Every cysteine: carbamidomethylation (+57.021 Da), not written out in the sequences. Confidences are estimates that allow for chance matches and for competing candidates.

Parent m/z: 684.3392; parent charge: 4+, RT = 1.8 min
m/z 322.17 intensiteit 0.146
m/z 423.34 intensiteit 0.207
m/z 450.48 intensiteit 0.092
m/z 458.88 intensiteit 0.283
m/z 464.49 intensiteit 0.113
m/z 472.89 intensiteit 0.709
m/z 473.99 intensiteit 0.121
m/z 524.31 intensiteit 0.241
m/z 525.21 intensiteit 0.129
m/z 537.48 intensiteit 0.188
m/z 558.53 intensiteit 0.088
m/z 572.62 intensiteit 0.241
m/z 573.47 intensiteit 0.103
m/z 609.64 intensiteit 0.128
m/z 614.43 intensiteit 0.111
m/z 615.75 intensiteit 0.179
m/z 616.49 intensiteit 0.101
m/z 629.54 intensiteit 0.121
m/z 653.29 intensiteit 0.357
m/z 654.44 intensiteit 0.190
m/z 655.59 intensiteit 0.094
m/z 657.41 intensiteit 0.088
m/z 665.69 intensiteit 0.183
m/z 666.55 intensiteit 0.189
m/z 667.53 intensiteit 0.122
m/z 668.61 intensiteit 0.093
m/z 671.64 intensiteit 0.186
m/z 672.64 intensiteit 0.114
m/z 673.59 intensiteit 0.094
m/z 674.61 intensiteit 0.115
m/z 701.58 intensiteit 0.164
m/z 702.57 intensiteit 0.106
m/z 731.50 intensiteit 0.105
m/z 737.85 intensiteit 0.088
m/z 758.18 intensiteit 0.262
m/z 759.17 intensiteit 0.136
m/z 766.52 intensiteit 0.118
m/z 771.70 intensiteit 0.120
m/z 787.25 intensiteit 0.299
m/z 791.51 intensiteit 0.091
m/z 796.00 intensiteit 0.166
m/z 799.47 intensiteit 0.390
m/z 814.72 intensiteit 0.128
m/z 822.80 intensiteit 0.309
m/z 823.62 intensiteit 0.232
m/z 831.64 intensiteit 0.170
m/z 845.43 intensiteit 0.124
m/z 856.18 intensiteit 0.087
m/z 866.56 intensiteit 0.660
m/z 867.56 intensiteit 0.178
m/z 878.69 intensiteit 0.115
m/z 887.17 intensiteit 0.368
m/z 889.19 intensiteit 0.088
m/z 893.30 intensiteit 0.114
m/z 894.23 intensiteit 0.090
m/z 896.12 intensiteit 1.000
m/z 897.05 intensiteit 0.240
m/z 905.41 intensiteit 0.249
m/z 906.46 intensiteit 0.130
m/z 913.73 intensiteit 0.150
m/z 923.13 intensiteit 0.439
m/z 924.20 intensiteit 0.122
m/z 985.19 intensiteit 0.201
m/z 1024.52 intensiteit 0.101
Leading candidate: AHYVLM(+15.99)NVEAPQEVIDE(+14.02)LETTFR
Conf.: tentative
Other contenders: AH(+15.99)YVLMNVEAPQEVIDE(+14.02)LETTFR, speculative; AHYVLM(+15.99)NVEAPQEVID(+14.02)ELETTFR, speculative
The fragments leave the site open.
Peak identities for the first candidate:
m/z 322.17 intensiteit 0.146 (y2)
m/z 423.34 intensiteit 0.207 (y3 or b7²⁺)
m/z 450.48 intensiteit 0.092 (n/a)
m/z 458.88 intensiteit 0.283 (n/a)
m/z 464.49 intensiteit 0.113 (n/a)
m/z 472.89 intensiteit 0.709 (b8²⁺)
m/z 473.99 intensiteit 0.121 (n/a)
m/z 524.31 intensiteit 0.241 (y4)
m/z 525.21 intensiteit 0.129 (n/a)
m/z 537.48 intensiteit 0.188 (b9²⁺)
m/z 558.53 intensiteit 0.088 (n/a)
m/z 572.62 intensiteit 0.241 (n/a)
m/z 573.47 intensiteit 0.103 (n/a)
m/z 609.64 intensiteit 0.128 (n/a)
m/z 614.43 intensiteit 0.111 (n/a)
m/z 615.75 intensiteit 0.179 (n/a)
m/z 616.49 intensiteit 0.101 (n/a)
m/z 629.54 intensiteit 0.121 (n/a)
m/z 653.29 intensiteit 0.357 (y5)
m/z 654.44 intensiteit 0.190 (y5 isotope)
m/z 655.59 intensiteit 0.094 (n/a)
m/z 657.41 intensiteit 0.088 (n/a)
m/z 665.69 intensiteit 0.183 (n/a)
m/z 666.55 intensiteit 0.189 (n/a)
m/z 667.53 intensiteit 0.122 (n/a)
m/z 668.61 intensiteit 0.093 (n/a)
m/z 671.64 intensiteit 0.186 (n/a)
m/z 672.64 intensiteit 0.114 (n/a)
m/z 673.59 intensiteit 0.094 (n/a)
m/z 674.61 intensiteit 0.115 (n/a)
m/z 701.58 intensiteit 0.164 (n/a)
m/z 702.57 intensiteit 0.106 (n/a)
m/z 731.50 intensiteit 0.105 (b6)
m/z 737.85 intensiteit 0.088 (n/a)
m/z 758.18 intensiteit 0.262 (n/a)
m/z 759.17 intensiteit 0.136 (n/a)
m/z 766.52 intensiteit 0.118 (y6)
m/z 771.70 intensiteit 0.120 (n/a)
m/z 787.25 intensiteit 0.299 (n/a)
m/z 791.51 intensiteit 0.091 (n/a)
m/z 796.00 intensiteit 0.166 (y13²⁺)
m/z 799.47 intensiteit 0.390 (b14²⁺)
m/z 814.72 intensiteit 0.128 (n/a)
m/z 822.80 intensiteit 0.309 (n/a)
m/z 823.62 intensiteit 0.232 (n/a)
m/z 831.64 intensiteit 0.170 (y14²⁺)
m/z 845.43 intensiteit 0.124 (b7)
m/z 856.18 intensiteit 0.087 (b15²⁺)
m/z 866.56 intensiteit 0.660 (n/a)
m/z 867.56 intensiteit 0.178 (n/a)
m/z 878.69 intensiteit 0.115 (n/a)
m/z 887.17 intensiteit 0.368 (y15-H2O²⁺)
m/z 889.19 intensiteit 0.088 (n/a)
m/z 893.30 intensiteit 0.114 (n/a)
m/z 894.23 intensiteit 0.090 (n/a)
m/z 896.12 intensiteit 1.000 (y15²⁺)
m/z 897.05 intensiteit 0.240 (n/a)
m/z 905.41 intensiteit 0.249 (n/a)
m/z 906.46 intensiteit 0.130 (n/a)
m/z 913.73 intensiteit 0.150 (b16²⁺)
m/z 923.13 intensiteit 0.439 (n/a)
m/z 924.20 intensiteit 0.122 (n/a)
m/z 985.19 intensiteit 0.201 (b17²⁺)
m/z 1024.52 intensiteit 0.101 (y8)

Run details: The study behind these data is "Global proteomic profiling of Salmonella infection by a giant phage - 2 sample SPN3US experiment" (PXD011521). Enzyme: trypsin. The instrument was LTQ Orbitrap Velos. Expect fragment mass errors of up to 0.5 m/z.